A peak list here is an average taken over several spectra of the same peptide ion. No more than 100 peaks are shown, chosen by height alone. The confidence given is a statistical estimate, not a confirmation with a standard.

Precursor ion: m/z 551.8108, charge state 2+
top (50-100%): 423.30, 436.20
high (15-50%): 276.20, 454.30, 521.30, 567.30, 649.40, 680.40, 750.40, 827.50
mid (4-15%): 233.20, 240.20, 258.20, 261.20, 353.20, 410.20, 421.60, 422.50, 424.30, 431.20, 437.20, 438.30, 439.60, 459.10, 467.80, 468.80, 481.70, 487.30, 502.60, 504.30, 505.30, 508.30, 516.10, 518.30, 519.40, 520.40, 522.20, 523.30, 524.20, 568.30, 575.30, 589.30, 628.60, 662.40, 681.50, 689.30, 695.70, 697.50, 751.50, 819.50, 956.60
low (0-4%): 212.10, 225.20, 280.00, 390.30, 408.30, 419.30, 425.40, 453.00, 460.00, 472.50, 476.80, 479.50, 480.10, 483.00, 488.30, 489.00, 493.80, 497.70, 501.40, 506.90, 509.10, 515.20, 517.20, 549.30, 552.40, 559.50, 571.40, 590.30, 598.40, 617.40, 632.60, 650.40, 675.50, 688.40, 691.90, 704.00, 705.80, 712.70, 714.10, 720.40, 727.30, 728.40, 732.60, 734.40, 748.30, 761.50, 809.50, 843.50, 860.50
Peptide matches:
- Q(pyro)LQTILFEK (confidence 99%)
Modifications: cyclisation to pyroglutamate on Q1
Theoretical neutral mass: 1101.6070 Da
From protein: DNA polymerase I (polA, P00582)
Protein's organism: Escherichia coli
Fragment annotation: b4-H2O at 436.20 | y3 at 423.30 | b5 at 567.30 | b6 at 680.40 | y6 at 750.40 | b4 at 454.30 | y5 at 649.40 | b7 at 827.50 | y2 at 276.20 | b3 at 353.20 | y2-H2O at 258.20 | y4-H2O at 518.30 | b5 M+1 at 568.30 | b6-H2O at 662.40 | b6 M+1 at 681.50 | y6 M+1 at 751.50 | y3 M+1 at 424.30 | b8 at 956.60 | y5 M+1 at 650.40 | y7-H2O at 860.50 | b7-H2O at 809.50 | b5-H2O at 549.30 | b2 at 225.20

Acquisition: organism=Escherichia coli. Acquired with CID fragmentation. The fragment scans are low resolution (about ±0.5 m/z).